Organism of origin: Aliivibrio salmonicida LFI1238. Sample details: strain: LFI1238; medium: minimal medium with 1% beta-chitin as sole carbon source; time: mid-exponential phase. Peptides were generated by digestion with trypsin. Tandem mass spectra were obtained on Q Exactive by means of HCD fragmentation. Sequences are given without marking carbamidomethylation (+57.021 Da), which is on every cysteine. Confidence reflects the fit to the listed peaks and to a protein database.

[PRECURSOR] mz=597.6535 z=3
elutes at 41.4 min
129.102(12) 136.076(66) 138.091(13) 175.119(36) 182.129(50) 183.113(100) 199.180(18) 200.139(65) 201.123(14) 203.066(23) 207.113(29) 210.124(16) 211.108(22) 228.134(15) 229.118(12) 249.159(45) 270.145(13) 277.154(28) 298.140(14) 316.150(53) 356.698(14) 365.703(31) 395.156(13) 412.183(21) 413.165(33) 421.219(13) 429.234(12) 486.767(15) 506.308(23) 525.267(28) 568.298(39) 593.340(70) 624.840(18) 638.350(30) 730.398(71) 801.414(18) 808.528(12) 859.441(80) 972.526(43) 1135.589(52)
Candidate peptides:
1) QVSDLIYIEHSAFIR (0.99)
Chemical formula: C82H127N21O24
Calculated monoisotopic mass: 1789.9363 Da
Precursor mass error: +1.3 ppm
Bonds covered: 9 of 14
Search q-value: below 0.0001
From protein: Co-chaperone DjlA N-terminal domain-containing protein (VSAL_I2850, B6ENB6)
Protein positions: 127-141
Fragment assignments:
  136.076 imm(Y)
  175.119 y1
  200.139 a2
  201.123 internal DL-CO
  203.066 internal SD
  210.124 b2-H2O
  211.108 b2-NH3
  228.134 b2
  229.118 internal DL
  249.159 internal IY-CO
  277.154 internal IY
  298.140 b3-NH3
  316.150 internal SDL
  356.698 y6-H2O^2
  365.703 y6^2
  412.183 b4-H2O
  413.165 b4-NH3
  421.219 y7-H2O^2
  429.234 internal SDLI
  486.767 y8^2
  506.308 y4
  525.267 b5-H2O
  568.298 y9^2
  593.340 y5
  624.840 y10^2
  638.350 b6-H2O
  730.398 y6
  801.414 b7-H2O
  859.441 y7
  972.526 y8
  1135.589 y9